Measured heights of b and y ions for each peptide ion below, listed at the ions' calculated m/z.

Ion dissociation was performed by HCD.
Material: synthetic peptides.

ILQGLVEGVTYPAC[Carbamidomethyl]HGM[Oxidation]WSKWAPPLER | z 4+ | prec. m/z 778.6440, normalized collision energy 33
175.119	21.81 y1
227.175	37.06 b2
304.162	2.59 y2
306.179	15.36 y5++
355.234	13.71 b3
412.255	23.30 b4
498.785	2.36 y8++
514.298	10.61 y4
525.340	9.37 b5
611.351	100.00 y5
624.408	3.65 b6
646.975	22.61 y16+++
682.388	36.06 y6
701.329	5.65 y17+++
735.012	3.80 y18+++
737.369	4.99 y12++
787.042	5.48 y20+++
805.898	7.36 y13++
810.472	2.80 b8
830.056	2.59 y21+++
863.079	2.38 y22+++
868.468	34.50 y7
885.914	6.62 y14++
921.432	6.98 y15++
921.948	7.84 b17++
969.959	79.35 y16++
996.562	4.08 y8
1051.490	12.41 y17++
1083.595	4.93 y9
1102.014	21.40 y18++
1151.548	2.73 y19++
1180.059	9.09 y20++
1244.580	10.85 y21++
1269.674	3.13 y10
1473.731	2.90 y12

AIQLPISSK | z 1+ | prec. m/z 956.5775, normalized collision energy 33
147.113	2.28 y1
185.128	14.82 b2
234.145	4.09 y2
313.187	75.98 b3
321.177	30.22 y3
426.271	10.87 b4
434.261	4.24 y4
523.324	6.46 b5
531.314	100.00 y5
636.408	1.87 b6
644.398	16.58 y6
723.440	1.09 b7
772.456	3.66 y7
885.540	0.78 y8

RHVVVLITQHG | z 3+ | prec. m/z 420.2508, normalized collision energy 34
213.098	100.00 y2
246.656	12.60 b4++
294.167	31.76 b2
296.190	8.00 b5++
341.157	8.70 y3
393.236	42.87 b3
409.274	5.18 b7++
442.204	34.28 y4
492.304	45.51 b4
555.289	18.90 y5
591.373	35.77 b5
668.373	7.99 y6
704.457	16.35 b6

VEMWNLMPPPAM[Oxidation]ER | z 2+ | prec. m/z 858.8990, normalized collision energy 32
175.119	2.83 y1
229.118	13.95 b2
360.159	8.00 b3
407.200	4.24 y7++
546.238	2.72 b4
619.287	1.60 y5
660.281	2.54 b5
716.340	6.56 y6
773.365	8.89 b6
813.392	100.00 y7
904.406	3.65 b7
944.433	20.20 y8
1057.517	6.84 y9
1171.560	5.29 y10